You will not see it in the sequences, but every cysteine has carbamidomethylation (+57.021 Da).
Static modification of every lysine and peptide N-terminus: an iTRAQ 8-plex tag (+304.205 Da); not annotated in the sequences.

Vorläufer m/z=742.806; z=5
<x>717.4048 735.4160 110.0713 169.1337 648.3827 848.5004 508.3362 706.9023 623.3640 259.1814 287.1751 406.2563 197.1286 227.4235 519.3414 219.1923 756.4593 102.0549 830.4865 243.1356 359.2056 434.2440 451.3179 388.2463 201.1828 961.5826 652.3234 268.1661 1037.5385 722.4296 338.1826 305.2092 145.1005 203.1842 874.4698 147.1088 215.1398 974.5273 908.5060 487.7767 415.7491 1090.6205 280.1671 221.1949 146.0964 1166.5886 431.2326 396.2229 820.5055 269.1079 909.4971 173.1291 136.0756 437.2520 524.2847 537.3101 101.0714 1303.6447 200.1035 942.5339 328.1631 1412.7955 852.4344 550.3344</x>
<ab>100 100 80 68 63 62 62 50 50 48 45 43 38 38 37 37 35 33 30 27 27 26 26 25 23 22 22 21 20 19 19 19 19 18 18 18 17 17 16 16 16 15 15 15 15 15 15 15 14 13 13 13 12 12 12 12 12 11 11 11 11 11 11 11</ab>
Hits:
#1 TIESILEPVAQQISHLVIMHEEGEVDGK, confident
PTMs: only the fixed ones
Monoisotopic mass: 3708.9858 Da
Share of listed intensity explained: 61%
Backbone bonds with an ion: 15 of 27
Observed mass: 3708.994 Da
Residues the ladder does not order: P8-M19, G23-E24
Assignments: b4-H2O+ 717.4048 | b4+ 735.4160 | H immonium 110.0713 | PV-CO internal 169.1337 | b3+ 648.3827 | b5+ 848.5004 | y2+ 508.3362 | y3+ 623.3640 | b1+ 406.2563 | PV internal 197.1286 | b2+ 519.3414 | E immonium 102.0549 | b5-H2O+ 830.4865 | y1+ 451.3179 | b6+ 961.5826 | y9++ 652.3234 | PVA internal 268.1661 | y7+ 1037.5385 | y4+ 722.4296 | ISH internal 338.1826 | cleaved tag 305.2092 | y6+ 908.5060 | b7+ 1090.6205 | y8+ 1166.5886 | PVAQ internal 396.2229 | a5+ 820.5055 | MH internal 269.1079 | SHLV internal 437.2520 | Q immonium 101.0714 | y9+ 1303.6447 | AQ internal 200.1035 | AQQ internal 328.1631

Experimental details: Derived from Capra hircus. Conditions of this sample: strain: Anhui white goat; material: ovary; itraq mix: prepubertal and pubertal ovaries. Enzyme: trypsin. MS/MS acquired on Q Exactive HF.